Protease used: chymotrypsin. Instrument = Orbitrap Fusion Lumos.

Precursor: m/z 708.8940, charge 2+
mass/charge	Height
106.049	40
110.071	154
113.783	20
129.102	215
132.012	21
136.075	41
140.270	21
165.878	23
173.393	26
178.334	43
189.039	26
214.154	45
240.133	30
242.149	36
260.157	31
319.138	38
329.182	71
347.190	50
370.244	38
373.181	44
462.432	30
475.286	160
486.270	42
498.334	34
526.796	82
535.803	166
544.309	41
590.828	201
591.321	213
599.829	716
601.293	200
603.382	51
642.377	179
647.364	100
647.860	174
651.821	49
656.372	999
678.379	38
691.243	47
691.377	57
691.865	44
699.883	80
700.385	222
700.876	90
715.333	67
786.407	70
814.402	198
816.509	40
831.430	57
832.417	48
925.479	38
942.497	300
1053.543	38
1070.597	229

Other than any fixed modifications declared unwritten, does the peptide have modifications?
Negative.

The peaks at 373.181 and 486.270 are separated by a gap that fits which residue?
For a gap of 113.089, the match is leucine or isoleucine (L/I), with residue mass 113.084.

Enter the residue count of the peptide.
Peptide length = 12 residues.

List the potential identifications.
RSEIDNVKKQIS (99%)

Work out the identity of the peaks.
  106.05 y1
  214.15 internal-QI-CO
  242.15 internal-QI
  329.18 y3-H2O
  347.19 y3
  370.24 internal-KQI
  373.18 b3
  475.29 y4
  486.27 b4
  526.80 b9-H2O²⁺
  535.80 b9²⁺
  590.83 b10-H2O²⁺
  591.32 b10-NH3²⁺
  599.83 b10²⁺
  601.29 b5
  603.38 y5
  647.36 b11-H2O²⁺
  647.86 b11-NH3²⁺
  656.37 b11²⁺
  699.88 precursor-H2O²⁺
  700.39 precursor-NH3²⁺
  715.33 b6
  786.41 a7
  814.40 b7
  925.48 b8-NH3
  942.50 b8
  1070.60 b9

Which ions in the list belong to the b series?
b3, b4, b5, b6, b7, b8, b9, b10 and b11.